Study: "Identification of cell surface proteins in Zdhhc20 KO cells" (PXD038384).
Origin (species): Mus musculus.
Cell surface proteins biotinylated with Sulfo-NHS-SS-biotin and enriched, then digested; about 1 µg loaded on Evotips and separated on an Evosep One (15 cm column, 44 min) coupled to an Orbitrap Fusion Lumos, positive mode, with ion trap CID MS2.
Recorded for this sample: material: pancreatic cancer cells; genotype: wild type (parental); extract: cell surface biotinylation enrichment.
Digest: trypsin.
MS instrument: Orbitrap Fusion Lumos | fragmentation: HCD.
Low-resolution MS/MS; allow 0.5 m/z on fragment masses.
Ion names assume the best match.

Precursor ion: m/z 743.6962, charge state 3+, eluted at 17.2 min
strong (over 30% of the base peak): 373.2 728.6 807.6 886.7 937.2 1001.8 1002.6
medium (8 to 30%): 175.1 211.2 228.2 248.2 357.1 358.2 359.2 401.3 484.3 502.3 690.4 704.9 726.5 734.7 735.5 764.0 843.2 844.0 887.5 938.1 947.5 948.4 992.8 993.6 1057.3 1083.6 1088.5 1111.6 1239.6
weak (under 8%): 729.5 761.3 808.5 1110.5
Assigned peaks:
mz,ion
175.1,y1
401.3,y3
690.4,y6
1088.5,y10
728.6,y13²⁺
764.0,y14²⁺
807.6,y15²⁺
843.2,y16²⁺
886.7,y17²⁺
937.2,y18²⁺
1001.8,y19²⁺
228.2,b2
357.1,b3
211.2,b2-NH3
484.3,b10-H2O²⁺
761.3,b15-H2O²⁺
Putative IDs:
* VQETSASAPNRPGEDSSDLIR - 99%
Modifications: none | Calculated monoisotopic mass: 2228.0669 Da | Protein: Tensin-4 (Tns4, Q8BZ33) | Measured neutral mass: 2228.067 Da